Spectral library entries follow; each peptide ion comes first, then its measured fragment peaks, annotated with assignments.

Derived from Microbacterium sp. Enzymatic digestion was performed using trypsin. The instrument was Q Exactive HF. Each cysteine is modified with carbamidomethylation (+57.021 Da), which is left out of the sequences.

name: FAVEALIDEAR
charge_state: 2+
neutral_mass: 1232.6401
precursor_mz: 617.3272
MZ: [86.097, 102.055, 110.071, 120.081, 129.102, 141.102, 143.118, 157.133, 158.092, 169.097, 171.112, 175.119, 185.129, 185.165, 191.118, 201.087, 201.123, 212.964, 219.113, 229.118, 246.155, 273.160, 300.154, 314.171, 318.180, 348.155, 371.192, 375.199, 413.239, 419.187, 447.226, 490.222, 603.309, 716.394, 787.430, 787.595, 898.464, 916.474, 1015.543, 1086.575]
RelativeIntensity: [21, 2, 2, 100, 2, 2, 9, 4, 2, 2, 9, 16, 2, 2, 59, 2, 16, 2, 94, 24, 23, 6, 16, 2, 12, 2, 2, 22, 2, 3, 2, 18, 35, 38, 66, 2, 8, 66, 34, 8]
annotation: ["imm. L/I", "imm. E", null, "imm. F", null, null, "int AV-CO", "int AL-CO", "y1-NH3+", null, "int AV", "y1+", "int AL", null, "a2+", "int EA", "int VE-CO", null, "b2+", "int VE", "y2+", null, "int AVE", "int EAL", "b3+", null, "int AVEA", "y3+", "int VEAL", null, "b4+", "y4+", "y5+", "y6+", "y7+", null, "y8-H2O+", "y8+", "y9+", "y10+"]
Chance of being right: 0.99